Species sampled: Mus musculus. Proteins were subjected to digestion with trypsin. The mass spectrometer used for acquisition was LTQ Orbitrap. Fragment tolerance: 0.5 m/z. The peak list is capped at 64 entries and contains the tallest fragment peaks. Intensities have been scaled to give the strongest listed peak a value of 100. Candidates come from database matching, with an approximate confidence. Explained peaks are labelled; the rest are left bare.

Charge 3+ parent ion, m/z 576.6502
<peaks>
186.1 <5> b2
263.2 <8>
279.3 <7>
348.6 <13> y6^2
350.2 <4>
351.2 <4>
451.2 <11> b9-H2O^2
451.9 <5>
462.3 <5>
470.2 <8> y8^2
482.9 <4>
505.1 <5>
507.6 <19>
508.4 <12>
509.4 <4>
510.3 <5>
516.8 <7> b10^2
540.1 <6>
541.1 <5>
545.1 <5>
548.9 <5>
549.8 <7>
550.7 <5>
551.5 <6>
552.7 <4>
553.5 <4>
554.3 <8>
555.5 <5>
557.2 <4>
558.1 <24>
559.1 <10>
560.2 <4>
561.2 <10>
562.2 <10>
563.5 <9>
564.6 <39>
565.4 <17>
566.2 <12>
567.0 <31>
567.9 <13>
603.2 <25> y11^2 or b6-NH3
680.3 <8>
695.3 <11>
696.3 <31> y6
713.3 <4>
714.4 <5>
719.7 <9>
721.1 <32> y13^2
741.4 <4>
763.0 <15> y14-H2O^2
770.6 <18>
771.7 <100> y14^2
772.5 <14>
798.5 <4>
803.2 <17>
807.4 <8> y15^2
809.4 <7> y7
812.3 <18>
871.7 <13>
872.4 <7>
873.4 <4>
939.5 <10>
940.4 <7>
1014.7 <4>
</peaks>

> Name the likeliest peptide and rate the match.
1. NATVHPGLELPLMMAK[Label:13C(6)] (0.99)

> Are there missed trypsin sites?
The peptide contains none.

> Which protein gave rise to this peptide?
Phosphoribosyl pyrophosphate synthase-associated protein 1 (Prpsap1, Q9D0M1), residues 221 to 236.